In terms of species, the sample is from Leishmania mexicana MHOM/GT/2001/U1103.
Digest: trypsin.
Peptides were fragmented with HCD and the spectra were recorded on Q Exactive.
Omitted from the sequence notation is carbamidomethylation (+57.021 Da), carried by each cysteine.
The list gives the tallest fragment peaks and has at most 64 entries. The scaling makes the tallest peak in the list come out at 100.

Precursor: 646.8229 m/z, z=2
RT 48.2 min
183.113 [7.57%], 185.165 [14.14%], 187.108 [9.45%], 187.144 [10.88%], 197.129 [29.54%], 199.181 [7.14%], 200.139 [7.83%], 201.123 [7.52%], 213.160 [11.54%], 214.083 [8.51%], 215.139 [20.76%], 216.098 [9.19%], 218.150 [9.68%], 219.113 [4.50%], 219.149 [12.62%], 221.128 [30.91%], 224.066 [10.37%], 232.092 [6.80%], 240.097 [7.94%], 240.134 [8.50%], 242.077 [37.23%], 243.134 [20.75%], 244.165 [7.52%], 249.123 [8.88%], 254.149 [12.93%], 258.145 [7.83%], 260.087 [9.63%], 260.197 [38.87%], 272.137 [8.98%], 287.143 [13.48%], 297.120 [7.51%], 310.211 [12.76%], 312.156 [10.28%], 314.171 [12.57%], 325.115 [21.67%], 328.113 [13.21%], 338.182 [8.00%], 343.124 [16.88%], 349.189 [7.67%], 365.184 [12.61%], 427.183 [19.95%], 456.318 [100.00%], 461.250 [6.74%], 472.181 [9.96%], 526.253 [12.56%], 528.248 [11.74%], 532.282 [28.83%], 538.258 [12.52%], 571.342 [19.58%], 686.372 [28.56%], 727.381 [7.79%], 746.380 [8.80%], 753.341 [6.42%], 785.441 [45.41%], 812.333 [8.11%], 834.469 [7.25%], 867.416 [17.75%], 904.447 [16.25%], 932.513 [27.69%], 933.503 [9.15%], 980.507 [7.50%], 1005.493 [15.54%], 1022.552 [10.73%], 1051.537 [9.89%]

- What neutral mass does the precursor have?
  1291.631 Da [(m/z − 1.00728) × 2].

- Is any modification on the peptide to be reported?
  No modification to report.

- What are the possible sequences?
  DGSTFVDDPVLK (very high)

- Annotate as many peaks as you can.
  {"y4": 456.318, "y7": 785.441, "y2": 260.197, "b3-H2O": 242.077, "y6": 686.372, "y8": 932.513, "internal VDDP": 427.183, "y5": 571.342, "b4-H2O": 343.124, "internal DDP": 328.113, "internal PVL": 310.211, "internal DPV": 312.156, "b3": 260.087, "a3": 232.092}

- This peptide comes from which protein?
  CCT-theta (LMXM_36_6910, E9AUC7), residues 14 to 25.

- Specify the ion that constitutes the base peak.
  m/z 456.318 corresponds to y4, i.e. the last 4 residues (PVLK), charge 1+.